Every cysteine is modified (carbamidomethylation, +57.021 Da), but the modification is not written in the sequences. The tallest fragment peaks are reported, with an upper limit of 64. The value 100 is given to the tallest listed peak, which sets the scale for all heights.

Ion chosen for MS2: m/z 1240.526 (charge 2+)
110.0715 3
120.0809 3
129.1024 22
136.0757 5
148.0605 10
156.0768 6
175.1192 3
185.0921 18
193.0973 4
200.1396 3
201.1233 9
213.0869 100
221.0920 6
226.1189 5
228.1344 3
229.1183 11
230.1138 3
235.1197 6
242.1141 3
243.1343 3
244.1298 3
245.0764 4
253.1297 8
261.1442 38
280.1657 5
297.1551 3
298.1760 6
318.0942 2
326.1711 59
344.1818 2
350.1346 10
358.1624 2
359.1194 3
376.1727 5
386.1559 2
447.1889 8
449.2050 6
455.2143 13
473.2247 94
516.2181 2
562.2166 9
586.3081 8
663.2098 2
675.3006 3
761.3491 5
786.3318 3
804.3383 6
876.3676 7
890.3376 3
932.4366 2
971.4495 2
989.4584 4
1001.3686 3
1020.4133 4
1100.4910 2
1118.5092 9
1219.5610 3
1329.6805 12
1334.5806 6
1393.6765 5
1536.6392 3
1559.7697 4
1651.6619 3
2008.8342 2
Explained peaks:
  120.0809 imm(F)
  148.0605 y1
  243.1343 y2-H2O
  261.1442 y2
  297.1551 b3-H2O
  318.0942 int DSD
  326.1711 int LPD
  344.1818 int LET
  350.1346 int SFD
  358.1624 y3-H2O
  359.1194 int DEN
  376.1727 y3
  447.1889 int PSFD
  455.2143 y4-H2O
  473.2247 y4
  562.2166 int PSFDD
  586.3081 y5
  675.3006 int PSFDDL
  761.3491 b7
  876.3676 b8
  971.4495 b9-H2O
  989.4584 b9
  1100.4910 b10-H2O
  1118.5092 b10
  1219.5610 b11
  1334.5806 b12
  1536.6392 b14
  1651.6619 b15
Potential peptides: {"ADKPSFDDLETDSDDENLPDLE": 0.99}
PTMs: none | Monoisotopic mass: 2479.0398 Da | Share of listed intensity explained: 52% | Backbone bonds with an ion: 13 of 21 | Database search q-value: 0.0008 | Source protein: SFRICE_021755 (LOC118269919, A0A2H1WE07) | Protein positions: 145-166 | Neutral mass: 2479.037 Da

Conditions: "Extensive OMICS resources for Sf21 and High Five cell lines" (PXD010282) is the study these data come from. The study covers Spodoptera frugiperda and Trichoplusia ni. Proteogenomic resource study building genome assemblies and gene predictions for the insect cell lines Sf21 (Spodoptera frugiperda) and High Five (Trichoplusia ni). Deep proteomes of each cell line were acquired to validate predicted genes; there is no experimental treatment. Conditions of this sample: strain: Sf21; material: cells; extract: tryptic peptides, high pH reversed-phase prefractionated; method: MaxQuant Andromeda peak list, HCD FTMS. Proteolytic enzyme: trypsin. Peaks come from MaxQuant's processed lists, in which most multiply charged fragments are given as 1+.